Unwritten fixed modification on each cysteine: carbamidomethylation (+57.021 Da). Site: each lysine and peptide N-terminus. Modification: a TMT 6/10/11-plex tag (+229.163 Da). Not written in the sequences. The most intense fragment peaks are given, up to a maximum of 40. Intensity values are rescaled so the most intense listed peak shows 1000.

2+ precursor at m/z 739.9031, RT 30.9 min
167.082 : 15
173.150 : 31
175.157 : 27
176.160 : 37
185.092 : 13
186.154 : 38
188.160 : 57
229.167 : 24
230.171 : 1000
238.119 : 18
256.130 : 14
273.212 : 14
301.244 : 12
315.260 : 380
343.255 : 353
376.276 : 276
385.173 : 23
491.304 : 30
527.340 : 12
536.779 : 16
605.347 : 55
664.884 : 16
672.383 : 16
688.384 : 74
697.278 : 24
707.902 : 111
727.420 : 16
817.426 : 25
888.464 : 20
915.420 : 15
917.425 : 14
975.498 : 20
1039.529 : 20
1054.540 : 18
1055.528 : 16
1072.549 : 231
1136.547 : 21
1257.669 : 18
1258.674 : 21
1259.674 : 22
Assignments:
cleaved tag 230.171
PSA-H2O internal 238.119
PSA internal 256.130
a1 315.260
b1 343.255
y1 376.276
PSAE internal 385.173
y2 491.304
b3 527.340
y3 605.347
y4-CH4SO 688.384
p-CH4SO(2+) 707.902
b5 727.420
y5-CH4SO 817.426
y6-CH4SO 888.464
y7-CH4SO 975.498
b8-CH4SO 1039.529
y8-CH4SO 1072.549
y8 1136.547
Top candidate: IPSAEM[Oxidation]NDK - secure
PTMs: oxidation on M6
Molecular formula: C57[13C]8H109N13[15N]2O21S
Precursor error: +4.3 ppm
Backbone bonds with an ion: 6 of 8
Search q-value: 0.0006
Protein match: Titin (Ttn, A2ASS6)
Taxon: Mus musculus
Stretches of unproven order: P2-S3, A4-E5

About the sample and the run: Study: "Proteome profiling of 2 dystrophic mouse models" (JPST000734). The biological source of the sample is Mus musculus. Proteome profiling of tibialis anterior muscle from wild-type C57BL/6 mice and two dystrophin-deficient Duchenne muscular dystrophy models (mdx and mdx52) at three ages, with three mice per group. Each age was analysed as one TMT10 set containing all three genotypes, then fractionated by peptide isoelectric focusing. Conditions of this sample: strain: C57BL/6 background; material: tibialis anterior muscle; health: mixed: healthy and Duchenne muscular dystrophy models; time: 16 weeks of age; multiplexed genotypes: wild type, mdx, mdx52 (3 mice each); fraction: IEF fraction 44. The sample was digested using trypsin. Instrument: Q Exactive, HCD.